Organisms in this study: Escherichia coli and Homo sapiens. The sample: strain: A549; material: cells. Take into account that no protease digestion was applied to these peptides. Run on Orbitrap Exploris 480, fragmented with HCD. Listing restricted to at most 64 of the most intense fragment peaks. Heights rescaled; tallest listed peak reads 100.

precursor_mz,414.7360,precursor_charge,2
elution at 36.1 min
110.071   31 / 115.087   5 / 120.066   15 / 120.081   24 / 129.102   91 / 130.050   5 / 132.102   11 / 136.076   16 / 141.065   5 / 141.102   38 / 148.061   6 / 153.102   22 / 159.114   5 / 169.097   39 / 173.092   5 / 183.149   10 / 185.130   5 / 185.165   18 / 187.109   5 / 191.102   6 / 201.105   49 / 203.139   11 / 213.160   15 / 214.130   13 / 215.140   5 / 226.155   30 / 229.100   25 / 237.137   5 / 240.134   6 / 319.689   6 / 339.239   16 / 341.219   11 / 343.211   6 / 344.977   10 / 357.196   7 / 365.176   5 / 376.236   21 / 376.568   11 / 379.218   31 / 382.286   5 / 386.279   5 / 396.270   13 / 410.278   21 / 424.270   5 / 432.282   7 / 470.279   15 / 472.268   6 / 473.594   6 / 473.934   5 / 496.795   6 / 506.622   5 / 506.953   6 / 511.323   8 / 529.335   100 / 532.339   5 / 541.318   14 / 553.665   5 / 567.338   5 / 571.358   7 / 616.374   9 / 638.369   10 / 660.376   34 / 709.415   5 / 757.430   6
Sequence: APMPKLAT
Chance of being right: 0.99
Close rivals: none
Modified residues: none
Chemical formula: C37H65N9O10S
Calculated monoisotopic mass: 827.4575 Da
Mass error: -0.1 ppm
Explained intensity: 38%
Species: Homo sapiens
Precursor neutral mass: 827.457 Da
Residues the ladder does not order: K5-L6
Peaks accounted for: y(1) (120.066), a(2) (141.102), b(2) (169.097), y(2)-H2O (173.092), y(2) (191.102), b(6) 2+ (319.689), PKL internal (339.239), MPK internal (357.196), y(7) 2+ (379.218), PKLA internal (410.278), y(4) (432.282), MPKL internal (470.279), y(5)-H2O (511.323), y(5) (529.335), b(6) (638.369), y(6) (660.376), b(7) (709.415), y(7) (757.430)